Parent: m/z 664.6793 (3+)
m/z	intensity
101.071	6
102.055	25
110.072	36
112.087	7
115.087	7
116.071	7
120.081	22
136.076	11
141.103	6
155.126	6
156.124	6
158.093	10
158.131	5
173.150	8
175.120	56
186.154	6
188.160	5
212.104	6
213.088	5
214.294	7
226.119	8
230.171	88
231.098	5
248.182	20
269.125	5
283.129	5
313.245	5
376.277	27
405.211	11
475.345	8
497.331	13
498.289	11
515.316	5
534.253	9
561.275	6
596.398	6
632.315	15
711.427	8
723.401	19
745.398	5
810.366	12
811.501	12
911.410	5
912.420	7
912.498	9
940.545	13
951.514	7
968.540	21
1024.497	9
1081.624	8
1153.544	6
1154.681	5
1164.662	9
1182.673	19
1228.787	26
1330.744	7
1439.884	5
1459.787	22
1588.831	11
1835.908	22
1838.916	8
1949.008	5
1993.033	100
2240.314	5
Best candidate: (+229.16)-ERPQVELTFEETER
Estimated confidence: 99%
Mods: a TMT 6/10/11-plex tag on the N-terminus | Theoretical neutral mass: 1991.0163 Da | Precursor error: -0.1 ppm | Matched intensity: 43% | Backbone bonds with an ion: 8 of 13 | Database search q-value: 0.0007 | Protein match: Large ribosomal subunit protein mL40 (MRPL40, Q9NQ50) | Measured neutral mass: 1991.016 Da | Residues the ladder does not order: E1-R2, P3-V5, F9-E10, T12-E13
Identified fragments:
y1: 175.120
y3: 405.211
y4: 534.253
y6: 810.366
y7: 911.410
y8: 1024.497
y9: 1153.544
b2: 515.316
b6: 968.540
b7: 1081.624
b8: 1182.673
y1-NH3: 158.093
b2-NH3: 498.289
b4-NH3: 723.401
b6-NH3: 951.514
b8-H2O: 1164.662
a6: 940.545
a8: 1154.681
imm. Q: 101.071
imm. E: 102.055
imm. R-NH3: 112.087
imm. F: 120.081
cleaved tag: 230.171

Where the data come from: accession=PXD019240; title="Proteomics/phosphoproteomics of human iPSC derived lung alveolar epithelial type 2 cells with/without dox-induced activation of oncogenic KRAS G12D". The sample analysed here came from Homo sapiens. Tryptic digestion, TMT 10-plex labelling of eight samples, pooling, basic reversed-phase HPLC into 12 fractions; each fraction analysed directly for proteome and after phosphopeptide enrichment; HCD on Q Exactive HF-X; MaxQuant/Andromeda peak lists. Conditions of this sample: strain: iPSC line with NKX2-1 GFP and SFTPC tdTomato reporters; material: iPSC-derived alveolar epithelial type 2 cells; genotype: doxycycline-inducible KRAS G12D in AAVS1; extract: whole proteome; tmt mix: doxycycline vs vehicle. The proteins underwent trypsin digestion. Data were collected on Q Exactive HF-X. The peak lists were processed by MaxQuant, which moves fragments of known charge to their 1+ m/z.